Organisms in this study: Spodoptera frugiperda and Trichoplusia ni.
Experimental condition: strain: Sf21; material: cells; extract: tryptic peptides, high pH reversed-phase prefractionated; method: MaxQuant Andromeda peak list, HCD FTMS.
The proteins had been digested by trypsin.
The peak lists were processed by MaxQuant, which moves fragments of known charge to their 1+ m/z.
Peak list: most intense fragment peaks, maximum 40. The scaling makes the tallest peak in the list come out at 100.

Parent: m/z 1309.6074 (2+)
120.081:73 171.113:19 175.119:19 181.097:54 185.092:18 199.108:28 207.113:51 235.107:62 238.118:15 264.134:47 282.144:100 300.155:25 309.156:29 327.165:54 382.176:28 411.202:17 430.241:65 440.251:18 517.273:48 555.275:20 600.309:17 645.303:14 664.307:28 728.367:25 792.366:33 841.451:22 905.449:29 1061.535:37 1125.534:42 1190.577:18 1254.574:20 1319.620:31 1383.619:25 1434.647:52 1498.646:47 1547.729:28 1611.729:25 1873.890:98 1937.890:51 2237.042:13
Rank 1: SFFPTTPTQIDEEGYLQM(ox)SPASR (99%)
Molecular formula: C115H172N28O40S
Calculated mass: 2617.2006 Da
Error: -0.1 ppm
Share of listed intensity explained: 94%
Cleavages seen: 14 of 22
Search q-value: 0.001
Annotated peaks:
120.081 73 immonium F
171.113 19 internal PT-CO
175.119 19 y1
181.097 54 internal PT-H2O
185.092 18 internal SP
199.108 28 internal PT
207.113 51 a2
235.107 62 b2
238.118 15 none
264.134 47 none
282.144 100 internal PTT-H2O
300.155 25 internal PTT
309.156 29 internal PTQ-H2O
327.165 54 internal PTQ
382.176 28 b3
411.202 17 none
430.241 65 y4
440.251 18 internal PTQI
517.273 48 y5
555.275 20 internal PTQID
600.309 17 y6-CH4SO
645.303 14 none
664.307 28 y6
728.367 25 y7-CH4SO
792.366 33 y7
841.451 22 y8-CH4SO
905.449 29 y8
1061.535 37 y10-CH4SO
1125.534 42 y10
1190.577 18 y11-CH4SO
1254.574 20 y11
1319.620 31 y12-CH4SO
1383.619 25 y12
1434.647 52 y13-CH4SO
1498.646 47 y13
1547.729 28 y14-CH4SO
1611.729 25 y14
1873.890 98 y17-CH4SO
1937.890 51 y17
2237.042 13 y20